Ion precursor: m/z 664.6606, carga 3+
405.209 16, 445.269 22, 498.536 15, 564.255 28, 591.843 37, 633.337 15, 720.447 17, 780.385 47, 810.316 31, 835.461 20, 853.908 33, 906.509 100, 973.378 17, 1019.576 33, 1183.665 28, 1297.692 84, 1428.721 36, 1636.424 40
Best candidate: PSTFMMDYLADKFGIQK [almost certain, 99%]
Modifications: none | Molecular formula: C91H138N20O26S2 | Calculated mass: 1990.9533 Da | Intensity explained: 76% | Bonds covered: 10 of 16 | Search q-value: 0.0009
Matched peaks:
405.209 16 ?, 445.269 22 y4, 498.536 15 ?, 564.255 28 b5, 591.843 37 ?, 633.337 15 ?, 720.447 17 y6, 780.385 47 y13^2+, 810.316 31 b7, 835.461 20 y7, 853.908 33 y14^2+, 906.509 100 y8, 973.378 17 b8, 1019.576 33 y9, 1183.665 28 ?, 1297.692 84 y11, 1428.721 36 y12, 1636.424 40 ?

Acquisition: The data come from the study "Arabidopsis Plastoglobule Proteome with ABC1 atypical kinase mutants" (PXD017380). Derived from Arabidopsis thaliana. Thylakoids pelleted from leaf homogenate; plastoglobules released by sonication and floated on sucrose, lyophilized; SDS-PAGE, lanes cut into 7 or 9 slices, in-gel trypsin digestion; label-free nano-LC-MS/MS on Q Exactive. Experimental condition: strain: Col-0; time: 2.5 weeks growth; medium: soil, 16 hour photoperiod. Digestion protease: trypsin. Spectrometer: Q Exactive.